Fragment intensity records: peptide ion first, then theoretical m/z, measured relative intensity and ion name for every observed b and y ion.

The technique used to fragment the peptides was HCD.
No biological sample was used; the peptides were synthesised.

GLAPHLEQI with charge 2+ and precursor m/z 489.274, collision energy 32
171.113		9999 = b2
807.436		3884 = y7
242.150		3313 = b3
736.399		3215 = y6
132.102		3120 = y1
718.388		2778 = b7
639.346		2531 = y5
846.447		2175 = b8
589.346		1077 = b6
476.262		793 = b5
260.160		497 = y2

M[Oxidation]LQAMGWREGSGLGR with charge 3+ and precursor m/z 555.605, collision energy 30
702.844		9999 = y13(2+)
638.814		7631 = y12(2+)
537.776		3183 = y10(2+)
603.296		3149 = y11(2+)
759.386		2291 = y14(2+)
261.127		941 = b2
389.185		741 = b3
546.299		667 = y6
416.225		612 = y8(2+)
175.119		496 = y1
509.265		277 = y9(2+)
675.342		198 = y7
489.278		187 = y5
460.222		155 = b4

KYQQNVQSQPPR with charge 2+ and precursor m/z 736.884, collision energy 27
369.224		9999 = y3
712.374		4543 = y6
1104.543		3857 = b9
1053.544		3144 = y9
925.485		3059 = y8
1181.602		2993 = y10
584.315		2461 = y5
1344.666		2069 = y11
811.442		1947 = y7
672.836		1802 = y11(2+)
761.394		1186 = b6
591.305		1147 = y10(2+)
292.166		1144 = b2
420.224		1117 = b3
497.283		1068 = y4
889.453		710 = b7
272.172		670 = y2
976.485		619 = b8
548.283		523 = b4
175.119		476 = y1
662.326		289 = b5
527.275		138 = y9(2+)
1201.596		131 = b10
1298.649		87 = b11

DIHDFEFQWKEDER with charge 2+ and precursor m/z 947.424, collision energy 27
833.368		9999 = y12(2+)
304.162		6630 = y2
1528.670		3664 = y11
889.910		3584 = y13(2+)
366.177		3459 = b3
481.204		3252 = b4
1413.643		3071 = y10
1590.686		2627 = b12
1266.575		2571 = y9
862.405		2563 = y6
1137.532		2428 = y8
676.326		2103 = y5
628.273		1893 = b5
757.315		1734 = b6
1032.442		1656 = b8
990.464		1478 = y7
548.231		1321 = y4
175.119		882 = y1
419.188		559 = y3
1218.521		454 = b9
904.384		410 = b7
764.839		391 = y11(2+)

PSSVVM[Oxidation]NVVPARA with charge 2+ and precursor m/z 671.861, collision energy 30
414.246		9999 = y4
513.314		3881 = y5
873.461		2854 = y8
371.193		2461 = b4
726.426		2414 = y7
972.530		2364 = y9
272.124		1556 = b3
470.261		1539 = b5
929.476		1304 = b9
185.092		1242 = b2
612.383		1242 = y6
830.408		980 = b8
1158.630		858 = y11
1245.662		710 = y12
617.296		459 = b6
1071.598		419 = y10
731.339		374 = b7
486.768		291 = y9(2+)
627.337		284 = b12(2+)
246.156		280 = y2
317.193		269 = y3
437.234		160 = y8(2+)
623.335		75 = y12(2+)
579.819		74 = y11(2+)

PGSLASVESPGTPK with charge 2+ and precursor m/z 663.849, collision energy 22
426.235		9999 = b5
244.166		9384 = y2
715.362		6562 = y7
901.463		6464 = y9
586.320		6244 = y6
972.500		5283 = y10
355.198		4975 = b4
499.287		4379 = y5
741.378		3811 = b8
814.430		3723 = y8
242.114		3308 = b3
513.267		3244 = b6
612.335		2888 = b7
1083.532		2729 = b12
155.081		2658 = b2
828.410		2322 = b9
345.213		1056 = y3

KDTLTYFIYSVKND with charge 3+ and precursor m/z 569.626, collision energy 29
725.346		9999 = y6
869.440		9315 = b7
562.283		7680 = y5
722.372		7392 = b6
376.183		4636 = y3
982.524		3342 = b8
475.251		2934 = y4
363.177		2441 = y6(2+)
838.430		1716 = y7
559.309		1361 = b5
134.045		1023 = y1
248.088		907 = y2
435.224		635 = b7(2+)
244.129		475 = b2
458.261		357 = b4
787.417		310 = b13(2+)
345.177		276 = b3
985.499		270 = y8
1145.588		231 = b9
419.719		214 = y7(2+)
493.253		203 = y8(2+)
281.645		164 = y5(2+)
491.766		154 = b8(2+)
361.690		95 = b6(2+)
173.092		83 = b3(2+)
238.129		71 = y4(2+)

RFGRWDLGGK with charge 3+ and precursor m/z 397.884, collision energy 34
409.706		9999 = b6(2+)
494.759		2004 = b8(2+)
523.270		2001 = b9(2+)
259.153		1290 = b4(2+)
147.113		1061 = y1
261.156		958 = y3
361.198		862 = b3
204.134		751 = y2
466.248		712 = b7(2+)
374.240		550 = y4
352.193		330 = b5(2+)
489.267		239 = y5
518.272		210 = y9(2+)
304.177		174 = b2
517.299		151 = b4
675.346		92 = y6
703.379		85 = b5
444.738		83 = y8(2+)
1035.537		76 = y9
888.469		35 = y8

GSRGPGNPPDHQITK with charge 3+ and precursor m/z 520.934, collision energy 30
626.300		9999 = b7
468.251		8271 = y8(2+)
838.442		4975 = y7
600.779		1767 = b12(2+)
512.258		1461 = b6
935.495		1454 = y8
147.113		1345 = y1
657.321		1300 = b13(2+)
362.180		1180 = b8(2+)
248.160		1095 = y2
741.389		1047 = y6
419.725		903 = y7(2+)
707.845		765 = b14(2+)
313.654		652 = b7(2+)
536.750		506 = b11(2+)
313.685		442 = y5(2+)
489.303		259 = y4
410.707		239 = b9(2+)
301.162		221 = b3
361.245		146 = y3

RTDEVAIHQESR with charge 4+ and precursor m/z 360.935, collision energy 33
328.659		9999 = y5(2+)
502.226		9330 = b4
373.183		9252 = b3
519.252		6835 = y4
656.311		5151 = y5
262.151		3122 = y2
175.119		2663 = y1
420.720		2323 = y7(2+)
391.194		2235 = y3
385.201		1522 = y6(2+)
258.156		1048 = b2
601.294		551 = b5
470.254		533 = y8(2+)
769.395		485 = y6
840.432		248 = y7

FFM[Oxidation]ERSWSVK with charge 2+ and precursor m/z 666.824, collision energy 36
147.113		9999 = y1
1087.467		2922 = b8
246.181		2912 = y2
333.213		2278 = y3
295.144		2129 = b2
891.468		1639 = y7
1038.504		1515 = y8
762.426		1085 = y6
1186.535		982 = b9
606.325		712 = y5
593.290		709 = y9(2+)
814.355		706 = b6
1000.435		685 = b7
519.293		556 = y4
1185.572		453 = y9
727.323		451 = b5
519.755		366 = y8(2+)
500.721		205 = b7(2+)
442.180		162 = b3
544.237		160 = b8(2+)